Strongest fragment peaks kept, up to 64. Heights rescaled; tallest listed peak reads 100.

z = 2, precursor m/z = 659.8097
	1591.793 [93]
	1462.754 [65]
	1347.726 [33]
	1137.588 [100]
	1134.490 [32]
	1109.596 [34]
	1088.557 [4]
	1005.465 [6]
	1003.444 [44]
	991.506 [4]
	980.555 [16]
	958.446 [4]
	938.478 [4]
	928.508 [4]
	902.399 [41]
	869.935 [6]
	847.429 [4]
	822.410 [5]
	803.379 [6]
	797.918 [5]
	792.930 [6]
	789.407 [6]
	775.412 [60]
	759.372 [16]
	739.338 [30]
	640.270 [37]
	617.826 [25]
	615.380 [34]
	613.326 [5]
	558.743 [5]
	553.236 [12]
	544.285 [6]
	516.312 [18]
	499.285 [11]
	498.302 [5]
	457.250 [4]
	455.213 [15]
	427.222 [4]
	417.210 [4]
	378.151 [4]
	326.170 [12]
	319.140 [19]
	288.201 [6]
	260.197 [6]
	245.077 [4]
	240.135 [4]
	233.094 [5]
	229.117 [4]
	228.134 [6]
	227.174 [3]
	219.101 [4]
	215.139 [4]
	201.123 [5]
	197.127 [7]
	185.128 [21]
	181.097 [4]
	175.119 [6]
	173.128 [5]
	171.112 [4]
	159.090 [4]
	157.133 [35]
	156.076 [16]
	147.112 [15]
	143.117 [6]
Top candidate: AIMTYVSSFYH
Estimated confidence: very high
PTMs: none
Formula: C62H87N13O17S
Precursor mass error: -1.1 ppm
Matched intensity: 29%
Bond coverage: 8 of 10
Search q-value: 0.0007
Residues the ladder does not order: A1-I2, S8-F9
Ion assignments:
156.076,y1
157.133,a2
185.128,b2
319.140,y2
417.210,b4
553.236,y4
558.743,y9-H2O^2+
640.270,y5
739.338,y6
902.399,y7
1003.444,y8
1134.490,y9

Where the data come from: Organism: Homo sapiens. Sample conditions: material: kidney glomeruli (laser-microdissected, FFPE biopsy); clinical group: membranous nephropathy. Protease for the digest: trypsin. The measurements were made on Q Exactive.